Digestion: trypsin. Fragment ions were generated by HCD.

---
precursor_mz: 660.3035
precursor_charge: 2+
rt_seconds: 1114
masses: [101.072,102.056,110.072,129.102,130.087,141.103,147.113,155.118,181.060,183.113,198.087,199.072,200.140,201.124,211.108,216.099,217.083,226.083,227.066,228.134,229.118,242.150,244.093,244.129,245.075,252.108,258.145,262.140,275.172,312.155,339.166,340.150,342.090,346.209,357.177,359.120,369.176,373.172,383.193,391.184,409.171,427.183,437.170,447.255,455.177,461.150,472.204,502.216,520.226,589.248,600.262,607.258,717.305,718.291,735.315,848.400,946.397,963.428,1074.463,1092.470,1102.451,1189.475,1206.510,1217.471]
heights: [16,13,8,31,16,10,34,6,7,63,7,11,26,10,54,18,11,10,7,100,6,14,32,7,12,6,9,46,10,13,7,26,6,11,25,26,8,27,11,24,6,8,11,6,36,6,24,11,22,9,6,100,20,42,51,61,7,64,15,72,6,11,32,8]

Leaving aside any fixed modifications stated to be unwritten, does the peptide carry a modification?
No, none to report.

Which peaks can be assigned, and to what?
Q immonium 101.072, E immonium 102.056, y1-H2O 129.102, y1-NH3 130.087, y1 147.113, int(QS-H2O) 198.087, int(SE-H2O) 199.072, a2 200.140, int(DL-CO) 201.124, b2-NH3 211.108, int(QS) 216.099, int(SE) 217.083, int(NE-H2O) 226.083, int(ED-H2O) 227.066, b2 228.134, int(DL) 229.118, int(LQ) 242.150, int(NE) 244.093, y2-H2O 244.129, int(ED) 245.075, y2 262.140, b3-H2O 339.166, b3-NH3 340.150, b3 357.177, int(NED) 359.120, y3-H2O 373.172, y3 391.184, b4-NH3 455.177, int(SEED) 461.150, b4 472.204, y4-H2O 502.216, y4 520.226, y5-H2O 589.248, y5 607.258, y6-H2O 717.305, y6-NH3 718.291, y6 735.315, y7 848.400, y8-NH3 946.397, y8 963.428, y9-H2O 1074.463, y9 1092.470, y10 1206.510

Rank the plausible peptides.
1) LNEDLQSEEDK, probability 0.99

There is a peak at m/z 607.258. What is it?
The peak at m/z 607.258 comes from y5, that is, the last 5 residues (SEEDK), charge 1+.

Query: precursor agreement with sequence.
Taking 660.3017 as the calculated m/z, the error equals +2.7 ppm.

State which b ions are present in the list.
b2, b3 and b4.

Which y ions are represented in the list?
y1, y2, y3, y4, y5, y6, y7, y8, y9 and y10.